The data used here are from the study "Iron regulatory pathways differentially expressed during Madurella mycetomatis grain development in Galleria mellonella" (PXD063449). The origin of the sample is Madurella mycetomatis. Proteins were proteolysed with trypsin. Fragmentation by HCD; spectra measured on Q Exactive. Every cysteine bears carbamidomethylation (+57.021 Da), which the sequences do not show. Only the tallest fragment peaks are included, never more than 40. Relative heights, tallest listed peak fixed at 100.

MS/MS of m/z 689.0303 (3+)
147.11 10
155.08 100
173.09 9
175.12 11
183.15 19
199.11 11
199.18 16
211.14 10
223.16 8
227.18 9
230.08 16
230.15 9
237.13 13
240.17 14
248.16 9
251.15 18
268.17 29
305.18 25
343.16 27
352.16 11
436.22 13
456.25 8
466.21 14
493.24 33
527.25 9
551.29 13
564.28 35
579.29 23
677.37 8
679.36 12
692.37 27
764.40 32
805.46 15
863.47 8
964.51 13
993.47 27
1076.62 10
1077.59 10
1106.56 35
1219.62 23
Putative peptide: GPLLNDVHLLNDSLAGMGTK 99%
Modifications: none
Chemical formula: C89H149N25O29S
Monoisotopic mass: 2064.0674 Da
Mass error: +0.8 ppm
Share of listed intensity explained: 81%
Backbone bonds with an ion: 13 of 19
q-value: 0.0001
Source protein: Annexin (MMYC01_200170, A0A150AS49)
Position in protein: 265-284
Order not shown by the fragments: G1-P2, L4-H8, N11-D12
Peaks accounted for: 147.11 = y1 +K, 248.16 = y2 +T, 305.18 = y3 +G, 436.22 = y4 +M, 493.24 = y5 +G, 564.28 = y6 +A, 677.37 = y7 +L, 764.40 = y8 +S, 993.47 = y10 +ND, 1106.56 = y11 +L, 1219.62 = y12 +L, 155.08 = b2 +GP, 268.17 = b3 +L, 230.15 = y2-H2O, 692.37 = b7-NH3, 240.17 = a3, 183.15 = int PL-CO, 199.18 = int LL-CO, 211.14 = int PL, 223.16 = int HL-CO, 227.18 = int LL, 230.08 = int ND, 237.13 = int VH, 251.15 = int HL, 343.16 = int LND, 352.16 = int DVH, 456.25 = int LLND, 466.21 = int NDVH